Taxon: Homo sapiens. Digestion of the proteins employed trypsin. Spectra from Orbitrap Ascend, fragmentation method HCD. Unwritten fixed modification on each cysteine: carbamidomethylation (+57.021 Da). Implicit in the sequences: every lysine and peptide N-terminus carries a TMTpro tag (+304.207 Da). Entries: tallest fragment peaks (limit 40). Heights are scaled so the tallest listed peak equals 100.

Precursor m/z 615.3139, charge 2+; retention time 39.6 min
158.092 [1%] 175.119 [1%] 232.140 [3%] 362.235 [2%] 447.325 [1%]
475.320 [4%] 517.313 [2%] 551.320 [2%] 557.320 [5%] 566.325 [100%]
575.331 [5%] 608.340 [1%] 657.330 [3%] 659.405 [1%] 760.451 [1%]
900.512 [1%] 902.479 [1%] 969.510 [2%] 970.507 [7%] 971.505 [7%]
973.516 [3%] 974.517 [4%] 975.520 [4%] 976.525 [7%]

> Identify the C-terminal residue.
It is arginine (R).

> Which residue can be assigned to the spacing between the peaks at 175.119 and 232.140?
The residue mass of glycine (G) is 57.021, which matches the gap of 57.021.

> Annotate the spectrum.
y1 = 175.119, y2 = 232.140, b1 = 362.235, b2 = 475.320, b4 = 659.405, b5 = 760.451, y1-NH3 = 158.092, y7-H3PO4 = 657.330, b7-H3PO4 = 900.512, a2 = 447.325, p-H3PO4(2+) = 566.325

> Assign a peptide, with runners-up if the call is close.
GLPSTAS(ph)GR, high, 95%

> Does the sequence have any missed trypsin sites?
The peptide contains none.

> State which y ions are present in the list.
y1 and y2.